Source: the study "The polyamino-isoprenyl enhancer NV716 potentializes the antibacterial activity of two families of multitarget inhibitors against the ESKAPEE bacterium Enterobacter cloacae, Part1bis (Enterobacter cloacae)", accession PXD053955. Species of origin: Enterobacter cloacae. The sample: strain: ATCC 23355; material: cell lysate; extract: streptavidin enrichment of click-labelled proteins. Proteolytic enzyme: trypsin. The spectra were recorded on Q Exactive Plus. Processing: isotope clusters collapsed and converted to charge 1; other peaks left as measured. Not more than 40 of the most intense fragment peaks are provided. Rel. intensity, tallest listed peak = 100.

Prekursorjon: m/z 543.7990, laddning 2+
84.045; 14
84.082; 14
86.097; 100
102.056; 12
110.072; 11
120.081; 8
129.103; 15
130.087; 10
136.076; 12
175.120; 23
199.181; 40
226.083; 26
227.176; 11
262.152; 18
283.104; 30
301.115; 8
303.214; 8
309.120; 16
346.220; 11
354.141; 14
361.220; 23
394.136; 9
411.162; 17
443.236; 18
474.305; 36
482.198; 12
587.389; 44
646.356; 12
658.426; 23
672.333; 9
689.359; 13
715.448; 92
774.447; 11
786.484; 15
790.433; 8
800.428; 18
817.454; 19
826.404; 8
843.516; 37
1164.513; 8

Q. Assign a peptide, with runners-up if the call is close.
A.
  ENGAGALLVSR (prob. 0.99)

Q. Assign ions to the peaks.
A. imm E-H2O at 84.05 | imm L/I at 86.10 | a1 at 102.06 | y1 at 175.12 | internal-LL-CO at 199.18 | b2-H2O at 226.08 | internal-LL at 227.18 | y2 at 262.15 | b3-H2O at 283.10 | b3 at 301.12 | b4-H2O at 354.14 | y3 at 361.22 | b5-H2O at 411.16 | y4 at 474.31 | b6-H2O at 482.20 | y5 at 587.39 | y6 at 658.43 | y7 at 715.45 | y8 at 786.48

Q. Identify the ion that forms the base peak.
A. m/z 86.097 corresponds to imm L/I, i.e. the immonium ion of leucine or isoleucine.